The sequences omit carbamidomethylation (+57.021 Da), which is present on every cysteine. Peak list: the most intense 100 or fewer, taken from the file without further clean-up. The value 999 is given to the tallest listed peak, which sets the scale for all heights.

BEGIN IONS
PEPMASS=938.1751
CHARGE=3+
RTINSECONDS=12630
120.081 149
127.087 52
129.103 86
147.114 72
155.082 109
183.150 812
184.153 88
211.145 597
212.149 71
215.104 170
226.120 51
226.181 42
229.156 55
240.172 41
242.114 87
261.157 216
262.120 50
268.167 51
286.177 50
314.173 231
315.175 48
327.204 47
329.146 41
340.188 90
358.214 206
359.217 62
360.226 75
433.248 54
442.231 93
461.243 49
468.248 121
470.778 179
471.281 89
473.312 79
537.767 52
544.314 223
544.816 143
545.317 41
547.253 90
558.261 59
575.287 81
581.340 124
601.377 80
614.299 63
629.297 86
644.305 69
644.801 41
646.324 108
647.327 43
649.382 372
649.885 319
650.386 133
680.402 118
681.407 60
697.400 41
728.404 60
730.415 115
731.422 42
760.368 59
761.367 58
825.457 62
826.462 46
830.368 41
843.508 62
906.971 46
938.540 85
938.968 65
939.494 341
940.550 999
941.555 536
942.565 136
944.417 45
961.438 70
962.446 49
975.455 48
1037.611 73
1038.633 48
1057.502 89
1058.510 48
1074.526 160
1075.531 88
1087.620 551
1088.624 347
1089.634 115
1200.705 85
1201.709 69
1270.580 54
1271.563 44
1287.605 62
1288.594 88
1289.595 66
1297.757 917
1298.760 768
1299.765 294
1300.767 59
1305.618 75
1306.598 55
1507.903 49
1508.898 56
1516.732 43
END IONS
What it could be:
  VDVFNANSNLSSGPLPIFPLEQLVNK | 0.99
PTMs: none
Formula: C128H202N32O39
Calculated mass: 2811.4807 Da
Error: +8.1 ppm
Intensity explained: 87%
Backbone bonds with an ion: 19 of 25
Protein: Villin-1 (VIL1, P09327)
What each peak is: immonium F 120.081, int. GP-CO 127.087, y1-H2O 129.103, y1 147.114, int. GP 155.082, int. PL-CO 183.150, int. PL-CO+i 184.153, int. PL 211.145, int. PL+i 212.149, b2 215.104, int. SGP 242.114, y2 261.157, int. FN 262.120, int. GPL 268.167, a3 286.177, b3 314.173, b3+i 315.175, int. LVN 327.204, int. SSGP 329.146, int. PLE 340.188, int. PIF 358.214, int. PIF+i 359.217, y3 360.226, a4 433.248, b4 461.243, int. PLEQ 468.248, y8^2 470.778, y8^2+i 471.281, y4 473.312, y9^2 544.314, y9^2+i 544.816, y9^2+2i 545.317, b5-NH3 558.261, b5 575.287, y5 601.377, b6-NH3 629.297, b6 646.324, b6+i 647.327, y11^2 649.382, y11^2+i 649.885, y11^2+2i 650.386, int. PLEQLV 680.402, int. PLEQLV+i 681.407, int. PIFPLE 697.400, y6 730.415, y6+i 731.422, b7 760.368, b7+i 761.367, b8-NH3 830.368, y8 940.550, y8+i 941.555, y8+2i 942.565, b9-NH3 944.417, b9 961.438, b9+i 962.446, b10-NH3 1057.502, b10-NH3+i 1058.510, b10 1074.526, b10+i 1075.531, y9 1087.620, y9+i 1088.624, y9+2i 1089.634, y10 1200.705, y10+i 1201.709, b13-H2O 1287.605, b13-NH3 1288.594, b13-NH3+i 1289.595, y11 1297.757, y11+i 1298.760, y11+2i 1299.765, y11+3i 1300.767, b13 1305.618, y13 1507.903, y13+i 1508.898

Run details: The analysed material came from Homo sapiens. Sample conditions: method: Q Exactive, LC-MS/MS. Enzyme used for proteolysis: trypsin. Fragmentation | HCD.